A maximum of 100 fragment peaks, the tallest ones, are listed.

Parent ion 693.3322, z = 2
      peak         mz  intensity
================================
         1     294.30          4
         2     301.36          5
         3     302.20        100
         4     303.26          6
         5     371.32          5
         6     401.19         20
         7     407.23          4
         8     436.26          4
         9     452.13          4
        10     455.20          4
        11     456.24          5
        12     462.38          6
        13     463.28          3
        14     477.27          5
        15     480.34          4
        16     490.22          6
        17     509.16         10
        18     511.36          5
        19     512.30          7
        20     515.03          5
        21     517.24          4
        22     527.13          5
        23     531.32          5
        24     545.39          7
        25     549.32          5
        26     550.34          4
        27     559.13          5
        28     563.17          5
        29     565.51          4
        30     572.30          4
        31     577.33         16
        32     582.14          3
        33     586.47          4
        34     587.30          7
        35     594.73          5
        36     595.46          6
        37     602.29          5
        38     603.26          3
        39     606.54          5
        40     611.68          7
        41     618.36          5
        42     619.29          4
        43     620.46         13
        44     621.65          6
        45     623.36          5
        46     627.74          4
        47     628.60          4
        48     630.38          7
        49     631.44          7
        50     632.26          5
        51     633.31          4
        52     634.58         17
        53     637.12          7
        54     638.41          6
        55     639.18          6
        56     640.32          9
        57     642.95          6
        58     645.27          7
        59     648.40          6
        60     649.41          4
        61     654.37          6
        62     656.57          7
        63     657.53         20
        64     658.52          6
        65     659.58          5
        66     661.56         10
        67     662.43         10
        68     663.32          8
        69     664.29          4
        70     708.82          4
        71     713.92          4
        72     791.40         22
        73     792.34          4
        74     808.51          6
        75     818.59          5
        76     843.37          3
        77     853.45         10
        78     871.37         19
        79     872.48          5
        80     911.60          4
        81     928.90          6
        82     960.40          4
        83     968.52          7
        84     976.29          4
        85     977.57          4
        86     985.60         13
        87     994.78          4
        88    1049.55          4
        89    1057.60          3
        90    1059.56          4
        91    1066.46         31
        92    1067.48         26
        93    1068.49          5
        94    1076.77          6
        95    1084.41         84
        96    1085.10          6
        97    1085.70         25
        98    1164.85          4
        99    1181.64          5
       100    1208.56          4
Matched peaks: 302.20 [y(2)]; 1084.41 [b(9)]; 1066.46 [b(9)-H2O]; 791.40 [y(6)]; 401.19 [y(3)]; 871.37 [b(7)]; 577.33 [b(5)-H2O]; 985.60 [b(8)]; 853.45 [b(7)-H2O]; 1181.64 [b(10)]; 872.48 [b(7) isotope]; 792.34 [y(6) isotope]; 977.57 [y(7)]; 960.40 [y(7)-NH3]
Putative IDs:
1) AYSSWLYNVPW, very strong
PTMs: none | Molecular formula: C69H88N14O17 | Calculated monoisotopic mass: 1384.6452 Da | Cleavages seen: 6 of 10 | Precursor neutral mass: 1384.650 Da | Cleavage: one end was not made by the enzyme

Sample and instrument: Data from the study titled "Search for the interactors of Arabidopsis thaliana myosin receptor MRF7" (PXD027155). organism=Arabidopsis thaliana. Proteins were cut into peptides with trypsin. Data were collected with CID fragmentation on LTQ Orbitrap Velos. The fragment scans are low resolution (about ±0.5 m/z).